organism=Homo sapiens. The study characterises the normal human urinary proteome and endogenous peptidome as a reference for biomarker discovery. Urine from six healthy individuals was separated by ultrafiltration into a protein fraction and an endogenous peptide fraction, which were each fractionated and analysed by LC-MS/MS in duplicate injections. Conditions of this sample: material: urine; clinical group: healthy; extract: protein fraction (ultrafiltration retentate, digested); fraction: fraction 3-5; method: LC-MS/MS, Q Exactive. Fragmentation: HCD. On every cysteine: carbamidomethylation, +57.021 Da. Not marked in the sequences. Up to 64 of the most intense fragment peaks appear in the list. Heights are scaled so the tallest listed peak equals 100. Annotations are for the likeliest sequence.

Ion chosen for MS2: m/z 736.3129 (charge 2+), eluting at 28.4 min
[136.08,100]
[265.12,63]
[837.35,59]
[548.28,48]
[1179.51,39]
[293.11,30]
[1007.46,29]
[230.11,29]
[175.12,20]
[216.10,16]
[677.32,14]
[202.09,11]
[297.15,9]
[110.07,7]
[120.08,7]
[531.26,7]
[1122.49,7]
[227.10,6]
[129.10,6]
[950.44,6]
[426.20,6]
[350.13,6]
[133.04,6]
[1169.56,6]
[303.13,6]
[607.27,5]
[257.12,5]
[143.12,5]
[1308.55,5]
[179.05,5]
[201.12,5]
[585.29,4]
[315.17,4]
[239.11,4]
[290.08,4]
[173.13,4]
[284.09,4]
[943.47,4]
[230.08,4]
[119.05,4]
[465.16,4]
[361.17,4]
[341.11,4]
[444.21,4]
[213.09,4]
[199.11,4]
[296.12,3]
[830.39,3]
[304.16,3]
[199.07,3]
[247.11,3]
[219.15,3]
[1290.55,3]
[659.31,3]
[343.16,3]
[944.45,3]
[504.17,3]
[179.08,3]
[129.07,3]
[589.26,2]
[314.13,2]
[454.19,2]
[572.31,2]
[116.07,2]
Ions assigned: 175.12 [y1]; 304.16 [y2]; 548.28 [y4]; 677.32 [y5]; 837.35 [y6]; 950.44 [y7]; 1007.46 [y8]; 1122.49 [y9]; 1179.51 [y10]; 1308.55 [y11]; 293.11 [b2]; 350.13 [b3]; 465.16 [b4]; 531.26 [y4-NH3]; 659.31 [y5-H2O]; 1290.55 [y11-H2O]; 504.17 [b5-H2O]; 265.12 [a2]; 199.11 [internal-EP-CO]; 227.10 [internal-EP]; 230.08 [internal-GDG]; 290.08 [internal-CE]; 343.16 [internal-GDGI]; 120.08 [immonium F]; 133.04 [immonium C(cam)]; 136.08 [immonium Y]
Top candidate: YEGDGICEPFER - 99%
Modified residues: only the fixed ones | Elemental formula: C63H90N16O23S | Error: +1.8 ppm | Protein match: Pappalysin-2 (PAPPA2, Q9BXP8) | Protein positions: 1161-1172 | Species: Homo sapiens | Neutral mass: 1470.611 Da